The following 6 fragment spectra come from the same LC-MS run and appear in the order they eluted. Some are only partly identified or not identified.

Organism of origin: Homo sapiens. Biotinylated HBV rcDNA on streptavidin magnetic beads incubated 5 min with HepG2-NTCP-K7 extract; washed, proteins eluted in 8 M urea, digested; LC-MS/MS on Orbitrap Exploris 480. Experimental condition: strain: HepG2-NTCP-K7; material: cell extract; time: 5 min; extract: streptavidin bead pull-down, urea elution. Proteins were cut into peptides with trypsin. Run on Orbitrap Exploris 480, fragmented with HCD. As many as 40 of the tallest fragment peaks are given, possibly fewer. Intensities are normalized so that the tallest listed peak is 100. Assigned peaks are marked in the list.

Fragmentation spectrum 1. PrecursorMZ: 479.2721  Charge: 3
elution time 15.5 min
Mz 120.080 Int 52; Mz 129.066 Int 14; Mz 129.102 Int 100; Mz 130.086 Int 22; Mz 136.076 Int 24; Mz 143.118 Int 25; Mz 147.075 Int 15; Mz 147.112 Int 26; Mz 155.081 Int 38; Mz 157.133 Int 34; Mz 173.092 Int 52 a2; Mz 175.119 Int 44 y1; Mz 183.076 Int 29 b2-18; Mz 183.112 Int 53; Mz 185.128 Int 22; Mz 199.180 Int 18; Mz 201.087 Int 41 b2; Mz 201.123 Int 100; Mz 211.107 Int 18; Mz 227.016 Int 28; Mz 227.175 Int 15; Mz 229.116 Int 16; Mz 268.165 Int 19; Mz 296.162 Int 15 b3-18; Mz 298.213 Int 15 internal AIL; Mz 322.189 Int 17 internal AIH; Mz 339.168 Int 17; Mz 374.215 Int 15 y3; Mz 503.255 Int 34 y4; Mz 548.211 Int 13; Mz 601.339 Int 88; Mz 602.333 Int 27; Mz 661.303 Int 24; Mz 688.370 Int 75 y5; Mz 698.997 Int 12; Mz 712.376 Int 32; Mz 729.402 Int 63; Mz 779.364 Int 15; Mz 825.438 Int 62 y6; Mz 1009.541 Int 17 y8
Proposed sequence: EAILAIHK(+57.02)EAQR
Confidence: 70%
Close rivals: n/a

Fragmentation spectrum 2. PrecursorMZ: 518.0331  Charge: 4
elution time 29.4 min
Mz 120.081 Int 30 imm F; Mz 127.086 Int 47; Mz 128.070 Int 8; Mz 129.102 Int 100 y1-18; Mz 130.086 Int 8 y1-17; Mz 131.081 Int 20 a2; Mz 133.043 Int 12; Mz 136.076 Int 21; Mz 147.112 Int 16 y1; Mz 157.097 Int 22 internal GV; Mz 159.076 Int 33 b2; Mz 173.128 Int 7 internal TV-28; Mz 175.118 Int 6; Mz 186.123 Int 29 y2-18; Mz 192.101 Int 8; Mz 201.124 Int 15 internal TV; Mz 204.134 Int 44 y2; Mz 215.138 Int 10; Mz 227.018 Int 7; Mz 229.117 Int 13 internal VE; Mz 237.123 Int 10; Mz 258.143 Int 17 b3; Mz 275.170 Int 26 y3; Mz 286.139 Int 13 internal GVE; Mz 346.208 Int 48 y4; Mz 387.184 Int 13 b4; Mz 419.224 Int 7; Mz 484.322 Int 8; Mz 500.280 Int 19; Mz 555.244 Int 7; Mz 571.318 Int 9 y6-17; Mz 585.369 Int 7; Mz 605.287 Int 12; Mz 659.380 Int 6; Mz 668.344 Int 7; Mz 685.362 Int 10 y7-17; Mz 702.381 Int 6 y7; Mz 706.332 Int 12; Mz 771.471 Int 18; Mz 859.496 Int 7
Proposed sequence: TGVELGKPTHFTVNAK(+43.01)AAGK
Confidence: 25%
Close rivals: TGVELGK(+43.01)PTHFTVNAKAAGK - 10%

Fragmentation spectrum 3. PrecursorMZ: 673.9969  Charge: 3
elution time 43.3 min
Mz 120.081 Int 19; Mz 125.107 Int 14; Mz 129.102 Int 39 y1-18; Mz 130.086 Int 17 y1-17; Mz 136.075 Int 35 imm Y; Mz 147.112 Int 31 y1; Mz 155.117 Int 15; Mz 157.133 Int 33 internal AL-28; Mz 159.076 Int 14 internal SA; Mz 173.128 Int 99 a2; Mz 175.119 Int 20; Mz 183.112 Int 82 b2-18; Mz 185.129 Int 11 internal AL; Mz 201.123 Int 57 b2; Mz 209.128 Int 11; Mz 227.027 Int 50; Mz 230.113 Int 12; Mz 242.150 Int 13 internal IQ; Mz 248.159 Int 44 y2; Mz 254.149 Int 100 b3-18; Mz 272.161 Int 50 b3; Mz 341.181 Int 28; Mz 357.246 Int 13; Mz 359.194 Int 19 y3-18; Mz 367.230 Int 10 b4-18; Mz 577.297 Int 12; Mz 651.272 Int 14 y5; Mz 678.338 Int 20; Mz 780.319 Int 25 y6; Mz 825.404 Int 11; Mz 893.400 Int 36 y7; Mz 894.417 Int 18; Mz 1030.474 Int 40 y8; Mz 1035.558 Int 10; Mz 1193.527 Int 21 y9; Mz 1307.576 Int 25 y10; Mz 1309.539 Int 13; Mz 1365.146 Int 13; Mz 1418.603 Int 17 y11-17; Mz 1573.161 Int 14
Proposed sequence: LSALSIQNYHLEC(+57.02)NETK
Confidence: 99%
Close rivals: n/a
Elemental formula: C86H138N24O30S
Calculated monoisotopic mass: 2018.9731 Da
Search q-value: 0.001
From protein: Spectrin beta chain, non-erythrocytic 1 (SPTBN1, Q01082)

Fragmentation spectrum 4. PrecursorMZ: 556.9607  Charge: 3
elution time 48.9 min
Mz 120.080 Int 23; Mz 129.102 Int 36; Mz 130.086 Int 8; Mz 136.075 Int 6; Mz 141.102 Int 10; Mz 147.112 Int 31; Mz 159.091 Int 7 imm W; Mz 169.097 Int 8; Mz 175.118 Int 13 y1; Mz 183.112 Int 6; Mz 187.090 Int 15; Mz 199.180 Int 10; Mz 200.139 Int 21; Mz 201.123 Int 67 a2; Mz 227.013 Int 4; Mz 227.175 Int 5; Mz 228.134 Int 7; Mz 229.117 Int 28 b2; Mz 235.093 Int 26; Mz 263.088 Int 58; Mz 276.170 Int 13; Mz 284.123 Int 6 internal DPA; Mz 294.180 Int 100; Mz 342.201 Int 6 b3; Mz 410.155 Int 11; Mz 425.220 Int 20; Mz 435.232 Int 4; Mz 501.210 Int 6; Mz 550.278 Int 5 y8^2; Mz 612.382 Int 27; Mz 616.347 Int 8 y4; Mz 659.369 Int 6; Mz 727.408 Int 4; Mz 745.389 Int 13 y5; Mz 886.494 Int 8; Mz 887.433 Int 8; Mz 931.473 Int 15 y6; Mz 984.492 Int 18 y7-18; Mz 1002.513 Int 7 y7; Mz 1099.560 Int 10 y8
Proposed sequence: DLLLDPAWEK(+57.02)QQR
Confidence: 70%
Close rivals: n/a

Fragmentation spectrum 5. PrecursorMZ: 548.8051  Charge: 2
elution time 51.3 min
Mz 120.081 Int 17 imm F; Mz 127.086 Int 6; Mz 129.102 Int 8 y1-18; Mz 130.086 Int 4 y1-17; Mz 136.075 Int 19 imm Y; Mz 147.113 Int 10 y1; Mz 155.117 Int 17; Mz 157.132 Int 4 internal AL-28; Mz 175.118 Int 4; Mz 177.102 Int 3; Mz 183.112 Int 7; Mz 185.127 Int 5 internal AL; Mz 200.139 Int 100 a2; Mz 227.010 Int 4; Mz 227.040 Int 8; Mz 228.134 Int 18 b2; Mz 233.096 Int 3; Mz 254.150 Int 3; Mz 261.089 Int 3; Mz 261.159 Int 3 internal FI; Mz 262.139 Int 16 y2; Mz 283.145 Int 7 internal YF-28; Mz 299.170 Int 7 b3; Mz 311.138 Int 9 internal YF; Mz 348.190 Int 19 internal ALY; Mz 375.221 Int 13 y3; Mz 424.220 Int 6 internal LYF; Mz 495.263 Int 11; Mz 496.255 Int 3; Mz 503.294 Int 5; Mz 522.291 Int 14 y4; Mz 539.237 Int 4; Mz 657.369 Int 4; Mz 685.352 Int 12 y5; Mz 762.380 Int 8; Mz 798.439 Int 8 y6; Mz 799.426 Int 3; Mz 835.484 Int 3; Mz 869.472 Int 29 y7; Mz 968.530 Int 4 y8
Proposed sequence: (+57.02)-AVALYFIDK
Confidence: 85%
Close rivals: n/a
Elemental formula: C53H81N11O14
Calculated monoisotopic mass: 1095.5964 Da
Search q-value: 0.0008

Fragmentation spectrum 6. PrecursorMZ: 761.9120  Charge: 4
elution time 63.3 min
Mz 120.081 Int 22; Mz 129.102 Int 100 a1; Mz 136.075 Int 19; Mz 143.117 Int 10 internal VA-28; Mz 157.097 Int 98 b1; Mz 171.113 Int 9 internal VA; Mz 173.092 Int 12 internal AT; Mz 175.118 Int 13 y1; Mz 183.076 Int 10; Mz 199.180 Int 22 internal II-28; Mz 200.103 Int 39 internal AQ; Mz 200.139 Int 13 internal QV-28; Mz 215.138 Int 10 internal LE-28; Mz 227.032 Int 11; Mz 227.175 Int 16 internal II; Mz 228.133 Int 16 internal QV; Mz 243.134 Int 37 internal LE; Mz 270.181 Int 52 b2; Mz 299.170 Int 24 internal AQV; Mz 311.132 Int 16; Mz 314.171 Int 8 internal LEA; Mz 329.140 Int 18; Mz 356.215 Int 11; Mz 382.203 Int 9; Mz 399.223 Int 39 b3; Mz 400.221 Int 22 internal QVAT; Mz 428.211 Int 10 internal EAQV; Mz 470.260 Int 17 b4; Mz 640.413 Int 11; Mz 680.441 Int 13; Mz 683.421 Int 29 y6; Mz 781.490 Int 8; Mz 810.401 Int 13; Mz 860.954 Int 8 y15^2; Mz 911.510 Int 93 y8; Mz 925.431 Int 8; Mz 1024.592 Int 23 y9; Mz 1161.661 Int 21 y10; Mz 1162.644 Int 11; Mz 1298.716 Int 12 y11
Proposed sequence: (+43.01)-LLEAQVATGGIIDPTSHHHLPMPVAIQR
Confidence: 40%
Close rivals: n/a